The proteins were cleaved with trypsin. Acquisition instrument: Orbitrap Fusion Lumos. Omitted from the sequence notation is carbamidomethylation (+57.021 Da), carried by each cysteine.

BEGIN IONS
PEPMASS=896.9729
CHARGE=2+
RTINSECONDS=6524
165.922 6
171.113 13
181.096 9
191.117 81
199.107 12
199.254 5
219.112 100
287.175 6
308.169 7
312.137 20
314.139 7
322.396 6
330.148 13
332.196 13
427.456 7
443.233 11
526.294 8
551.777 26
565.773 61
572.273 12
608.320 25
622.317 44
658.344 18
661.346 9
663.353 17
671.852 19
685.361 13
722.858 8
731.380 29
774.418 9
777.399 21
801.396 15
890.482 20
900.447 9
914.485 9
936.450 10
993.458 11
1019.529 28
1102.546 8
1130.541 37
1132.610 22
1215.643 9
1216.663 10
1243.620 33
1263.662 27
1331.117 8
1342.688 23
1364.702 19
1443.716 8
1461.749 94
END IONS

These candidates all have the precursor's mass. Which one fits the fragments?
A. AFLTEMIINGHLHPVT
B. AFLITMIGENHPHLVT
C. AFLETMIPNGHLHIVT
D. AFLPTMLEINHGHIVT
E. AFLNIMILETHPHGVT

The peptide is AFLPTMLEINHGHIVT (D).

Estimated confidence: confident, 99%
Identified fragments: PT-CO internal 171.11 | PT-H2O internal 181.10 | a(2) 191.12 | PT internal 199.11 | b(2) 219.11 | GHI internal 308.17 | PTM-H2O internal 312.14 | PTM internal 330.15 | b(3) 332.20 | LPTM internal 443.23 | y(5) 526.29 | PTMLE internal 572.27 | b(6) 661.35 | y(6) 663.35 | PTMLEI internal 685.36 | b(13)-NH3 2+ 722.86 | b(13) 2+ 731.38 | b(7) 774.42 | y(7) 777.40 | y(8) 890.48 | y(9) 1019.53 | y(10) 1132.61 | y(11) 1263.66 | y(12) 1364.70 | b(13)-H2O 1443.72 | b(13) 1461.75